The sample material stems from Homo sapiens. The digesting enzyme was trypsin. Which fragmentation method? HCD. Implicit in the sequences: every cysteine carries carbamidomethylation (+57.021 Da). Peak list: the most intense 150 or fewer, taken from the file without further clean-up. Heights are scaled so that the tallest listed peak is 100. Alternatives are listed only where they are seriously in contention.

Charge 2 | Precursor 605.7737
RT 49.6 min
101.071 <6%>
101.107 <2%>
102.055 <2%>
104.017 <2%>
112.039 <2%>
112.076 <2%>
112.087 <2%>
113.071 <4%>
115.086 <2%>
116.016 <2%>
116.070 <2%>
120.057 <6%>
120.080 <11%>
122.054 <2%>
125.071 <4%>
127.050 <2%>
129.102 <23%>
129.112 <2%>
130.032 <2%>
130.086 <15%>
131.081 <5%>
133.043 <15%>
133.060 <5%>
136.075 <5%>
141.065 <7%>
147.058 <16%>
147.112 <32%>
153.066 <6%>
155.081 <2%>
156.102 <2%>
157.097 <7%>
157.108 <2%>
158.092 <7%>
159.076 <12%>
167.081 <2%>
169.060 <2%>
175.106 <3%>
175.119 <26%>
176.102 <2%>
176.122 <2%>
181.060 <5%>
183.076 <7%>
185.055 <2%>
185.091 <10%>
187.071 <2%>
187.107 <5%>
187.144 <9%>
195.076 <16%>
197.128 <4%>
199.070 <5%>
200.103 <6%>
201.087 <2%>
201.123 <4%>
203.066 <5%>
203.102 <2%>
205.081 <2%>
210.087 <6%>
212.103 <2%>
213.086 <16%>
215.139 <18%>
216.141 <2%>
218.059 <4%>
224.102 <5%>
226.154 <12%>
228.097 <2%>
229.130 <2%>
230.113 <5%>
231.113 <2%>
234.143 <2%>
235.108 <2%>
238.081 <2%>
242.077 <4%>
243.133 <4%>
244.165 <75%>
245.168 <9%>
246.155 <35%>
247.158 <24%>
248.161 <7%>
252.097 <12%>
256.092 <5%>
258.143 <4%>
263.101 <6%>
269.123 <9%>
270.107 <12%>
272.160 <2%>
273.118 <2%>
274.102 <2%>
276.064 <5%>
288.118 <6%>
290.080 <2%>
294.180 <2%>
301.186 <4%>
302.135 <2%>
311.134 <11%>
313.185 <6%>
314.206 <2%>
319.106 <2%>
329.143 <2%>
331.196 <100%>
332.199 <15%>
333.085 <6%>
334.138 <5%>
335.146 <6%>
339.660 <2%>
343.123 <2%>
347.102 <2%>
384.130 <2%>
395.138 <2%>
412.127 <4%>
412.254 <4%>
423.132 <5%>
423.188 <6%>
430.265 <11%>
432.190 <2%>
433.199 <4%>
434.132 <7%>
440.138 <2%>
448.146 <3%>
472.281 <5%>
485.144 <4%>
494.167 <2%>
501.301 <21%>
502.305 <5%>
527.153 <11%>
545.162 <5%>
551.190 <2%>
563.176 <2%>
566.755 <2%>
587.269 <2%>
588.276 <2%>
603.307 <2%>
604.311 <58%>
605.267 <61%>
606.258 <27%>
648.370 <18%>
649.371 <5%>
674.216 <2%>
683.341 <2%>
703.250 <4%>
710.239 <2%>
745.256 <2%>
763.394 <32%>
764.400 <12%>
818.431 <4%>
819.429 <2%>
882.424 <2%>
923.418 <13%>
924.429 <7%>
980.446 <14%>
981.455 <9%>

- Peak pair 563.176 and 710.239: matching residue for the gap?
  The residue matching the gap of 147.063 is phenylalanine (F), residue mass 147.068.

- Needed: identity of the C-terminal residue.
  K, that is, lysine.

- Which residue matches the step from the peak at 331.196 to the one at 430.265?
  A difference of 99.069 is observed; it matches valine (V), residue mass 99.068.

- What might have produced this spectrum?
  * (+42.01)-STGCDFAVSPK (99%)

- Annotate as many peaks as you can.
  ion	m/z
y1	147.11
y2	244.17
y3	331.20
y4	430.27
y5	501.30
y6	648.37
y7	763.39
y8	923.42
y9	980.45
b3	288.12
b4	448.15
b5	563.18
b6	710.24
y1-H2O	129.10
y1-NH3	130.09
y2-H2O	226.15
y3-H2O	313.19
y4-H2O	412.25
b2-H2O	213.09
b3-H2O	270.11
b5-H2O	545.16
a1	102.06
a2	203.10
TG-CO internal	131.08
TG-H2O internal	141.07
SP-CO internal	157.10
TG internal	159.08
SP-H2O internal	167.08
SP internal	185.09
VS internal	187.11
GC internal	218.06
DF-CO internal	235.11
AVS internal	258.14
DF internal	263.10
CD internal	276.06
TGC internal	319.11
GCD internal	333.09
DFA internal	334.14
CDF internal	423.13
TGCD internal	434.13
CDFA internal	494.17
imm(K)	101.11
imm(F)	120.08
imm(C(cam))	133.04
y2 iso1	245.17
y3 iso1	332.20
y5 iso1	502.31
y6 iso1	649.37
y7 iso1	764.40
y8 iso1	924.43
y9 iso1	981.46

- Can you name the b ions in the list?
  b3, b4, b5 and b6.

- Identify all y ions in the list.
  y1, y2, y3, y4, y5, y6, y7, y8 and y9.

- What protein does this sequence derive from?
  Succinyl-CoA:3-ketoacid coenzyme A transferase 1, mitochondrial (OXCT1, P55809), residues 501 to 511.